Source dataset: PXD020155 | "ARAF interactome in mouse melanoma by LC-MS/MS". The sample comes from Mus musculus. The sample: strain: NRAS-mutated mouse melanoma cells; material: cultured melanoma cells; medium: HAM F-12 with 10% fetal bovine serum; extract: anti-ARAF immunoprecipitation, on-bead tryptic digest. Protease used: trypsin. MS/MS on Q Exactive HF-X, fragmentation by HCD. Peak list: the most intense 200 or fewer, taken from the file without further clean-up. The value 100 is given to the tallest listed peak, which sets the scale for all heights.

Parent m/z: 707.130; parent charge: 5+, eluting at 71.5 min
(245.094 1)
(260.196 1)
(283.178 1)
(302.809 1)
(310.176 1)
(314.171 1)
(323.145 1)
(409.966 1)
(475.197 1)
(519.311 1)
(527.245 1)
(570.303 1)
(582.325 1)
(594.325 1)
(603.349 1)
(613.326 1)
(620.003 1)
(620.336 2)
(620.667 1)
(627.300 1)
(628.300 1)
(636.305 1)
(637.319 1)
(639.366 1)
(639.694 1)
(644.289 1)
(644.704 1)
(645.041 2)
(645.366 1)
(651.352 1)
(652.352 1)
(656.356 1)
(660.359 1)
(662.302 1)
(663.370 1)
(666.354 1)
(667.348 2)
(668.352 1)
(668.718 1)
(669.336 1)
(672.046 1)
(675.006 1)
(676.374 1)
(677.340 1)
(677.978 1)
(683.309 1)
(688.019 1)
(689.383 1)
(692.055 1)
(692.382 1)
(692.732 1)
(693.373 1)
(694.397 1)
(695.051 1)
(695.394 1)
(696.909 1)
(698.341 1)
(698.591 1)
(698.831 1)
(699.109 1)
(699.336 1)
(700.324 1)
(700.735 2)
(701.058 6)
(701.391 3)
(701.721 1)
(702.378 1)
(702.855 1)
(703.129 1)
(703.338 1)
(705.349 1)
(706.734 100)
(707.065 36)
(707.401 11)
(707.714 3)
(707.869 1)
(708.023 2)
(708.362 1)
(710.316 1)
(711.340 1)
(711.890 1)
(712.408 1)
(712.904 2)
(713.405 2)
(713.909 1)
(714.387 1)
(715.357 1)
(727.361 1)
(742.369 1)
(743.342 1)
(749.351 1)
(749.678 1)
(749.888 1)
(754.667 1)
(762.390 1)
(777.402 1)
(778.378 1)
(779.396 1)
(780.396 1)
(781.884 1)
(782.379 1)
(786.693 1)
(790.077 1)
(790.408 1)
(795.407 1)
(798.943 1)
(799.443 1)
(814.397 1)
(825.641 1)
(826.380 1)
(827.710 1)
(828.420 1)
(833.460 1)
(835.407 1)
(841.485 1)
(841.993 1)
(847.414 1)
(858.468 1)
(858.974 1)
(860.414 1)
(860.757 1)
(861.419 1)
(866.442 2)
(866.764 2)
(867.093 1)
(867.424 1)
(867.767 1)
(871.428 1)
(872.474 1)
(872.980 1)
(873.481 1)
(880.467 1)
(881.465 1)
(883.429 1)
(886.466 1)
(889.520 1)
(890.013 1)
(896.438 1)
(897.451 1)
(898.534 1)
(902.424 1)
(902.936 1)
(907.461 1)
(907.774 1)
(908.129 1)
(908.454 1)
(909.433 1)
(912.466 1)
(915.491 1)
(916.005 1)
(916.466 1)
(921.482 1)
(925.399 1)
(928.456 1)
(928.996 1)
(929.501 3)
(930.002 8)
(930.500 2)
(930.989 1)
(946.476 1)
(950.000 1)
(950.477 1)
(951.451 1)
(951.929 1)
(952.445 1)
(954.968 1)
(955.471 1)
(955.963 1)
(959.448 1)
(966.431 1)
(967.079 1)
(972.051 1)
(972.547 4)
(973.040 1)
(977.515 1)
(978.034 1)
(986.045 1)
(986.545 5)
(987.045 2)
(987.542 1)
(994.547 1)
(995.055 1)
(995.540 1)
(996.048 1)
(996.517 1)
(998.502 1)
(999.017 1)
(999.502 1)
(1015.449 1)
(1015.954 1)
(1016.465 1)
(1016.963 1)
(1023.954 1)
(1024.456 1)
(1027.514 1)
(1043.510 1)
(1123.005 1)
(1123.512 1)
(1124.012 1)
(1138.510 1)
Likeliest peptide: DVVVDLVCYRRNGHNEMDEPM(ox)FTQPLM(ox)YK, probability 80% or DVVVDLVCYRRNGHNEM(ox)DEPMFTQPLM(ox)YK, probability 10%
The fragments leave the site open.
Protein's organism: Mus musculus
Peak labels for the leading candidate: y2 at 310.18, y5 at 667.35, y6 at 795.41, b3 at 314.17, b19++ at 1123.01, y5-CH4SO at 603.35, y6-NH3 at 778.38, y5 M+1 at 668.35, b19++ M+1 at 1123.51, b19++ M+2 at 1124.01